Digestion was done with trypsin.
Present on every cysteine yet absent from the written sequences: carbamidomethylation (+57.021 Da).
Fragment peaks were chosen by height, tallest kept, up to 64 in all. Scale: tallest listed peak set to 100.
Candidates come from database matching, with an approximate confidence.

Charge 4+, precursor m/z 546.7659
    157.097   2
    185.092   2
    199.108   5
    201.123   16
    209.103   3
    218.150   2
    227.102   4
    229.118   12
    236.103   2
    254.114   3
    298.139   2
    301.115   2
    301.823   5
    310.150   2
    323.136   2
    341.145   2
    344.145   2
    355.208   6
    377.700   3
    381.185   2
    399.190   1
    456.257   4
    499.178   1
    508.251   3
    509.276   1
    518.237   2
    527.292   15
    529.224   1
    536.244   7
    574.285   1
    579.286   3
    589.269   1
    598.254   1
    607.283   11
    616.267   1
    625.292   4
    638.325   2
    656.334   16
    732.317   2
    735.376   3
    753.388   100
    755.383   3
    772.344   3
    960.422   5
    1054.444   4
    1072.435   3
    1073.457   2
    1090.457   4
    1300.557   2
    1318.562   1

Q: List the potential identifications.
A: VEDGQSEKSPSSSIPEATHAK
Confidence in the match: near certain
Next best: none

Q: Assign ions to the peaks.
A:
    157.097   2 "SP-CO internal"
    185.092   2 "SP internal"
    199.108   5 "PE-CO internal"
    201.123   16 "a2"
    209.103   3 "HA internal"
    218.150   2 "y2"
    227.102   4 "PE internal"
    229.118   12 "b2"
    236.103   2 "unassigned"
    254.114   3 "unassigned"
    298.139   2 "PEA internal"
    301.115   2 "DGQ internal"
    301.823   5 "unassigned"
    310.150   2 "ATH internal"
    323.136   2 "unassigned"
    341.145   2 "unassigned"
    344.145   2 "b3"
    355.208   6 "y3"
    377.700   3 "unassigned"
    381.185   2 "ATHA internal"
    399.190   1 "unassigned"
    456.257   4 "y4"
    499.178   1 "unassigned"
    508.251   3 "unassigned"
    509.276   1 "unassigned"
    518.237   2 "unassigned"
    527.292   15 "y5"
    529.224   1 "b5"
    536.244   7 "PEATH internal"
    574.285   1 "unassigned"
    579.286   3 "unassigned"
    589.269   1 "unassigned"
    598.254   1 "unassigned"
    607.283   11 "PEATHA internal"
    616.267   1 "unassigned"
    625.292   4 "unassigned"
    638.325   2 "y6-H2O"
    656.334   16 "y6"
    732.317   2 "unassigned"
    735.376   3 "y7-H2O"
    753.388   100 "y7"
    755.383   3 "unassigned"
    772.344   3 "unassigned"
    960.422   5 "b9"
    1054.444   4 "unassigned"
    1072.435   3 "unassigned"
    1073.457   2 "unassigned"
    1090.457   4 "unassigned"
    1300.557   2 "b13-H2O"
    1318.562   1 "b13"

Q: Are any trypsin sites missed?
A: The missed-cleavage count is 1, with no cut after K8.

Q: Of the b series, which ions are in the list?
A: b2, b3, b5, b9 and b13.

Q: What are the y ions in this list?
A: y2, y3, y4, y5, y6 and y7.